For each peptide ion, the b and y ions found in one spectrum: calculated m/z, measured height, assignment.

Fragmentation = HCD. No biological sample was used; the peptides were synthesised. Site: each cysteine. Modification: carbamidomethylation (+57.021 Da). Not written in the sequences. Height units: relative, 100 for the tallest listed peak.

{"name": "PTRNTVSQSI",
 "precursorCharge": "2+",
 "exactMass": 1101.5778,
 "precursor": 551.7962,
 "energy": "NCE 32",
 "peaks": [[132.102,34,"y1"],[199.108,3,"b2"],[219.134,76,"y2"],[285.653,17,"b5^2"],[335.188,20,"b6^2"],[347.193,7,"y3"],[355.209,7,"b3"],[378.704,20,"b7^2"],[434.225,19,"y4"],[442.733,28,"b8^2"],[469.252,8,"b4"],[486.249,22,"b9^2"],[570.299,36,"b5"],[669.368,100,"b6"],[756.400,61,"b7"],[884.458,75,"b8"],[904.485,5,"y8"],[971.490,18,"b9"],[1005.532,9,"y9"]]}

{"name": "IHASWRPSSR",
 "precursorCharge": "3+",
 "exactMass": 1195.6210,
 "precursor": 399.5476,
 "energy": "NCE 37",
 "peaks": [[175.119,47,"y1"],[223.622,5,"y4^2"],[251.150,19,"b2"],[262.151,3,"y2"],[301.672,2,"y5^2"],[349.183,7,"y3"],[394.712,7,"y6^2"],[438.228,34,"y7^2"],[446.236,80,"y4"],[473.746,100,"y8^2"],[542.276,12,"y9^2"]]}

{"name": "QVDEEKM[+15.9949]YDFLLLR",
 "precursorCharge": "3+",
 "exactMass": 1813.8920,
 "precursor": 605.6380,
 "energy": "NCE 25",
 "peaks": [[175.119,10,"y1"],[228.134,14,"b2"],[257.689,4,"y4^2"],[288.203,21,"y2"],[331.223,8,"y5^2"],[343.161,1,"b3"],[401.287,67,"y3"],[470.269,2,"y7^2"],[472.204,1,"b4"],[514.371,58,"y4"],[543.786,6,"y8^2"],[577.737,3,"b9^2"],[601.246,2,"b5"],[607.834,19,"y9^2"],[651.271,1,"b10^2"],[661.440,70,"y5"],[672.355,20,"y10^2"],[729.341,3,"b6"],[736.876,12,"y11^2"],[776.466,35,"y6"],[794.390,100,"y12^2"],[843.924,13,"y13^2"],[939.530,21,"y7"],[1086.565,5,"y8"]]}

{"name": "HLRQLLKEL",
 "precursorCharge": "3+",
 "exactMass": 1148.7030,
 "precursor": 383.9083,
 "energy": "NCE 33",
 "peaks": [[132.102,90,"y1"],[204.129,13,"b3^2"],[251.150,35,"b2"],[268.159,39,"b4^2"],[324.701,100,"b5^2"],[372.237,4,"y6^2"],[381.243,58,"b6^2"],[389.239,12,"y3"],[407.251,22,"b3"],[445.290,36,"b7^2"],[450.287,4,"y7^2"],[502.324,3,"y4"],[506.829,4,"y8^2"],[509.811,30,"b8^2"],[535.310,30,"b4"],[648.394,83,"b5"],[761.478,84,"b6"],[889.573,7,"b7"],[899.567,11,"y7"]]}

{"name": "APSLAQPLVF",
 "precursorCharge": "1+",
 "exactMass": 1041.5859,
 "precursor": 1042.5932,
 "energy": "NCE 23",
 "peaks": [[369.213,3,"b4"],[440.250,6,"b5"],[475.292,25,"y4"],[568.309,100,"b6"],[603.350,13,"y5"],[665.362,4,"b7"],[674.387,2,"y6"],[778.446,17,"b8"],[787.471,1,"y7"],[874.503,2,"y8"],[877.514,77,"b9"]]}

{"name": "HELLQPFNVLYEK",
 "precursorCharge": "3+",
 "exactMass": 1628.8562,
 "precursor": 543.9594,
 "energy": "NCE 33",
 "peaks": [[147.113,15,"y1"],[247.142,6,"b4^2"],[267.109,52,"b2"],[276.155,16,"y2"],[311.171,17,"b5^2"],[359.698,4,"b6^2"],[380.193,84,"b3"],[439.219,40,"y3"],[493.277,100,"b4"],[505.271,34,"y8^2"],[539.788,3,"b9^2"],[552.303,40,"y4"],[621.336,95,"b5"],[651.371,19,"y5"],[765.414,52,"y6"],[865.457,2,"b7"],[912.483,16,"y7"],[979.500,2,"b8"],[1009.535,37,"y8"]]}

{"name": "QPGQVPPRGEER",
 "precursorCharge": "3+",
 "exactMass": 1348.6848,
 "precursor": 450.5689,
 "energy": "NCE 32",
 "peaks": [[175.119,12,"y1"],[283.140,15,"b3"],[304.162,18,"y2"],[323.667,1,"y5^2"],[372.193,7,"y6^2"],[420.720,100,"y7^2"],[470.254,29,"y8^2"],[490.226,4,"y4"],[534.283,5,"y9^2"],[562.794,58,"y10^2"],[588.294,4,"b11^2"],[611.320,7,"y11^2"],[840.432,2,"y7"]]}

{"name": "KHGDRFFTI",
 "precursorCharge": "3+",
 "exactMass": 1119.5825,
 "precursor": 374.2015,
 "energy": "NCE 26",
 "peaks": [[132.102,73,"y1"],[233.150,15,"y2"],[266.161,9,"b2"],[297.659,3,"b5^2"],[371.193,8,"b6^2"],[399.711,1,"y6^2"],[438.210,1,"b4"],[444.727,72,"b7^2"],[495.251,100,"b8^2"],[496.751,1,"y8^2"],[888.448,2,"b7"]]}

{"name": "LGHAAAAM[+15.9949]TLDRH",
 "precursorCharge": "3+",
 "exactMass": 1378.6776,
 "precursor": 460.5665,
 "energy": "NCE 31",
 "peaks": [[156.077,100,"y1"],[156.593,10,"y2^2"],[171.113,3,"b2"],[270.648,12,"y4^2"],[296.664,7,"b7^2"],[308.172,38,"b3"],[312.178,43,"y2"],[321.172,16,"y5^2"],[370.181,10,"b8^2"],[379.209,16,"b4"],[394.690,15,"y6^2"],[420.705,4,"b9^2"],[427.205,85,"y3"],[430.208,15,"y7^2"],[450.246,17,"b5"],[465.727,10,"y8^2"],[501.245,13,"y9^2"],[521.283,32,"b6"],[536.764,23,"y10^2"],[540.289,75,"y4"],[592.320,75,"b7"],[605.293,9,"y11^2"],[612.811,3,"b12^2"],[633.804,11,"y12^2"],[641.337,88,"y5"],[739.356,11,"b8"],[788.372,9,"y6"],[840.403,6,"b9"],[859.409,6,"y7"],[930.446,4,"y8"]]}